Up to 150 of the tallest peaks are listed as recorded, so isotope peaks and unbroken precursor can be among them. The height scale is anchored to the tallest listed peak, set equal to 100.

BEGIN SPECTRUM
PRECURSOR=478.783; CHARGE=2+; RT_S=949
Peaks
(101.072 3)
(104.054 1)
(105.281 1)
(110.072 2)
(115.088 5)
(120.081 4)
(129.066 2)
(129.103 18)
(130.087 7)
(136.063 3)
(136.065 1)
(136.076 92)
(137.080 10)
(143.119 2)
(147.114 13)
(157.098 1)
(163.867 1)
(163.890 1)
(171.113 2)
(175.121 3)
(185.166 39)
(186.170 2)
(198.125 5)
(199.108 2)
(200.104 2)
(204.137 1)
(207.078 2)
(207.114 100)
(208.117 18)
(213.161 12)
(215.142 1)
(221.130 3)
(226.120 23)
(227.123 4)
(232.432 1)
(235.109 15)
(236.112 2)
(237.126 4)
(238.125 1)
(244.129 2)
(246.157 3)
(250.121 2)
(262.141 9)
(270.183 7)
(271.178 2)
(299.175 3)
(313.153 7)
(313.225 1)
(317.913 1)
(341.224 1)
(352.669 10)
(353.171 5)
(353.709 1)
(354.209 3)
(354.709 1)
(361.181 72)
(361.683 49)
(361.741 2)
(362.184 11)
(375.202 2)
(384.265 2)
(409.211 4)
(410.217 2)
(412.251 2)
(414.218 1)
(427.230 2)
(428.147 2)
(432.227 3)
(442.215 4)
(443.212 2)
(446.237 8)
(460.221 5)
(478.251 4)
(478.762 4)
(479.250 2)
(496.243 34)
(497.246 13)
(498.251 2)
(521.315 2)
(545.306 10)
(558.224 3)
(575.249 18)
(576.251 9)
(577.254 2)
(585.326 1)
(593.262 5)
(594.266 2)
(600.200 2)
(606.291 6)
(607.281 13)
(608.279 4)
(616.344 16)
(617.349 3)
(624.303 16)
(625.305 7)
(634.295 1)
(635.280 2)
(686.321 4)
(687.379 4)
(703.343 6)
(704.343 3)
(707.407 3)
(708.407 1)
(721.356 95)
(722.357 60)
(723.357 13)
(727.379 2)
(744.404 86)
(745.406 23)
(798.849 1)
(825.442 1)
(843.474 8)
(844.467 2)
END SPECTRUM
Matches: {"LVGAAVAEAR": "99%"}
Modified residues: none
Backbone bonds with an ion: 9 of 9
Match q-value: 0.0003
Protein: maltose alpha-D-glucosyltransferase (treS, A0A4P6HHD8)
Peak assignments:
y1: 175.121
y2: 246.157
y3: 375.202
y4: 446.237
y5: 545.306
y6: 616.344
y7: 687.379
y8: 744.404
y9: 843.474
b2: 213.161
b3: 270.183
b4: 341.224
b5: 412.251
y8-NH3: 727.379
a2: 185.166
a4: 313.225
a5: 384.265
internal-GAA: 200.104
internal-VGAA: 299.175
a2 iso1: 186.170
y6 iso1: 617.349
y8 iso1: 745.406
Another precursor seems to contribute: AYPQSFDK [z=2] - y1 147.114, b2 235.109, y2 262.141, y3 409.211, b4 460.221, y4 496.243, y5 624.303, y6 721.356

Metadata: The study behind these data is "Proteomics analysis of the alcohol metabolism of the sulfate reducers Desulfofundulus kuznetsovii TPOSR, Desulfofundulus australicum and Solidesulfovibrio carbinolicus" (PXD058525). The sample: material: cells; genotype: wild type; treatment: electron donor: methanol; dose: 20 mM; medium: sulfate basal medium with cobalt and vitamin B12; time: mid-exponential phase. Digestion of the proteins employed trypsin. Spectra were recorded on Orbitrap Exploris 480 using HCD fragmentation.